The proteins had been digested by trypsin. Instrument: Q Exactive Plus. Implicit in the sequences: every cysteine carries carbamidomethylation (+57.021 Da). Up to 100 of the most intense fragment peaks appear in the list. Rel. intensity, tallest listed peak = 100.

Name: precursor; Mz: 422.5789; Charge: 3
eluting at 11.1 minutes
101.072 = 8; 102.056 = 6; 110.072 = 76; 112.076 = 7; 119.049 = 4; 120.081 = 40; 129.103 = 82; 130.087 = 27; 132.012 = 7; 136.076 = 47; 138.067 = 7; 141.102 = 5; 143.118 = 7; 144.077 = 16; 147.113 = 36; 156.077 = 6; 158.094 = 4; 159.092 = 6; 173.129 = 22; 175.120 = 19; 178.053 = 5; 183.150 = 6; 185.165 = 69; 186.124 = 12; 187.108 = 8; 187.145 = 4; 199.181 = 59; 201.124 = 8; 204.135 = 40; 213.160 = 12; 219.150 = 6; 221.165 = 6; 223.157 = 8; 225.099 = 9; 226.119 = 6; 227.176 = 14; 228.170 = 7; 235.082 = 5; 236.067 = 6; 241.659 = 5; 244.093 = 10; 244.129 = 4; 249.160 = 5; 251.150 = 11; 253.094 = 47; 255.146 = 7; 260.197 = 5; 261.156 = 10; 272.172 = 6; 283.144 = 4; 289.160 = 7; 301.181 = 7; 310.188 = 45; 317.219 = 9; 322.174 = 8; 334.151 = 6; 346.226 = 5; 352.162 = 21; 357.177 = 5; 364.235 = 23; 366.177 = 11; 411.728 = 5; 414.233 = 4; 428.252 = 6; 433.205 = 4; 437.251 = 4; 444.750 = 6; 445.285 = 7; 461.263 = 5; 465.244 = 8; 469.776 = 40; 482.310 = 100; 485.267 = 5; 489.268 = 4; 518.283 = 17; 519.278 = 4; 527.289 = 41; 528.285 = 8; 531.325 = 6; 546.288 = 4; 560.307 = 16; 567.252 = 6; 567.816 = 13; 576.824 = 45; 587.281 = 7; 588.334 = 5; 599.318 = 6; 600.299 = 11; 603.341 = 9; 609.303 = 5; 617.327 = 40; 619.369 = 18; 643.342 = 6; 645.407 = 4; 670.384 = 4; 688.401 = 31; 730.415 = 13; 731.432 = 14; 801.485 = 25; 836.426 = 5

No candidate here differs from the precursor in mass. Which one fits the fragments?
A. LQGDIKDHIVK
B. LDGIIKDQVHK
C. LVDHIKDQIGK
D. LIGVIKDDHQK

C = LVDHIKDQIGK. Match counts for b and y ions: 4 for A, 3 for B, 11 for C and 4 for D.

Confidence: 99%
Annotation: imm Q 101.072 | imm H 110.072 | y1-H2O 129.103 | y1-NH3 130.087 | y1 147.113 | a2 185.165 | y2-H2O 186.124 | y2-NH3 187.108 | y2 204.135 | b2 213.160 | y3 317.219 | VDH internal 352.162 | DQI internal 357.177 | DHI internal 366.177 | y4-NH3 428.252 | a4 437.251 | y8-NH3(2+) 461.263 | b4 465.244 | y8(2+) 469.776 | y9-H2O(2+) 518.283 | y9(2+) 527.289 | y5 560.307 | y10-H2O(2+) 567.816 | y10(2+) 576.824 | y6-H2O 670.384 | y6 688.401 | y7 801.485